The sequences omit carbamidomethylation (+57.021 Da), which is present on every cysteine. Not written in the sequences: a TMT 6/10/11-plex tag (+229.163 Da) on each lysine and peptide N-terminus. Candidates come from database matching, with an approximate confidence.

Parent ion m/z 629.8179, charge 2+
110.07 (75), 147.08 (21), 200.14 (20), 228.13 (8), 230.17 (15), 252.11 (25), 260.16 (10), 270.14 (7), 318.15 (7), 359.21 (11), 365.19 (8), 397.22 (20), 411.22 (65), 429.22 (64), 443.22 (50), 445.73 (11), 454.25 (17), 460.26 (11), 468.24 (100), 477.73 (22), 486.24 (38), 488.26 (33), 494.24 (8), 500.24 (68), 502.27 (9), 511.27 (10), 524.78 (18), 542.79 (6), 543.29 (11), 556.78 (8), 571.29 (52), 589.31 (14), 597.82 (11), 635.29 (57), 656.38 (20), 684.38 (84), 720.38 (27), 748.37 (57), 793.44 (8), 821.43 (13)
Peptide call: EEM[Oxidation]IHNLQ, 99%
Formula: C50[13C]4H88N13[15N]O18S | Calculated mass: 1257.6226 Da | Intensity explained: 55% | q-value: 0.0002 | Precursor neutral mass: 1257.621 Da | Stretches of unproven order: none
Explained peaks:
110.07 75 immonium H
147.08 21 y1+
200.14 20 n/a
228.13 8 n/a
230.17 15 intact tag
252.11 25 n/a
260.16 10 y2+
270.14 7 n/a
318.15 7 n/a
359.21 11 b1+
365.19 8 int. IHN
397.22 20 n/a
411.22 65 n/a
429.22 64 n/a
443.22 50 b5++
445.73 11 n/a
454.25 17 n/a
460.26 11 a2+
468.24 100 n/a
477.73 22 n/a
486.24 38 n/a
488.26 33 b2+
494.24 8 y4-NH3+
500.24 68 b6++
502.27 9 n/a
511.27 10 n/a
524.78 18 n/a
542.79 6 n/a
543.29 11 n/a
556.78 8 b7++
571.29 52 b3-CH4SO+
589.31 14 n/a
597.82 11 p-CH4SO++
635.29 57 b3+
656.38 20 n/a
684.38 84 b4-CH4SO+
720.38 27 a4+
748.37 57 b4+
793.44 8 n/a
821.43 13 b5-CH4SO+

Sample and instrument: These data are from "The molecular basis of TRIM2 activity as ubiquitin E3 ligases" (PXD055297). The study covers Homo sapiens and Mus musculus. The sample: method: TMT isobaric labelling, high pH reversed-phase fractionation, nanoLC-MS/MS DDA; fraction: fraction 7. The peptides result from digestion with trypsin. Fragmentation mode: HCD.